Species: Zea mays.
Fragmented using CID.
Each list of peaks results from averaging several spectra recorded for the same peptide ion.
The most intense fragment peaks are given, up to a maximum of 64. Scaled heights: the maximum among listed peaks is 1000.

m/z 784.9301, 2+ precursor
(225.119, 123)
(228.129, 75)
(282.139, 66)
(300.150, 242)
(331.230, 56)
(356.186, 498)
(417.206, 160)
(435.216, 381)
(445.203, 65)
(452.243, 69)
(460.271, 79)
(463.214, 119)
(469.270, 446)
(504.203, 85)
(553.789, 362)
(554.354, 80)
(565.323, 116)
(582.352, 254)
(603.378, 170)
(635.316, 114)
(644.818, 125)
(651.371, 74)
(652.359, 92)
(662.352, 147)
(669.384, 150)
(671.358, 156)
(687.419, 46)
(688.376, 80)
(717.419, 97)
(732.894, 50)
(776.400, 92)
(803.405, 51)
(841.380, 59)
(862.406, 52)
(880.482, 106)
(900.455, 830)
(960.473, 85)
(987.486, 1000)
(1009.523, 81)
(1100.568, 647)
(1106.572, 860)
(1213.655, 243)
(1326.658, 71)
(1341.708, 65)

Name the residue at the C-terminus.
Lysine (K).

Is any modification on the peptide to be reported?
No, none to report.

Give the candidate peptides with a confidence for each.
NLQLLSPDEVELAK
Certainty: 99%
Other possibilities: none in contention

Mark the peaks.
b2 at 228.129 | y3 at 331.230 | b3 at 356.186 | b4-NH3 at 452.243 | y4 at 460.271 | b4 at 469.270 | a5 at 554.354 | b5-NH3 at 565.323 | b5 at 582.352 | b6-H2O at 651.371 | b6-NH3 at 652.359 | y12-H2O++ at 662.352 | b6 at 669.384 | y12++ at 671.358 | y6 at 688.376 | precursor-NH3++ at 776.400 | y7 at 803.405 | y8 at 900.455 | y9 at 987.486 | y10 at 1100.568 | y11 at 1213.655 | y12 at 1341.708

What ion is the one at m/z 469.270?
m/z 469.270 is labelled b4, which refers to the first 4 residues (NLQL), charge 1+.

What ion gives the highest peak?
The peak at m/z 987.486 is y9: the last 9 residues (SPDEVELAK), charge 1+.

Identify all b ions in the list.
b2, b3, b4, b5 and b6.

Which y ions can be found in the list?
y3, y4, y6, y7, y8, y9, y10, y11 and y12.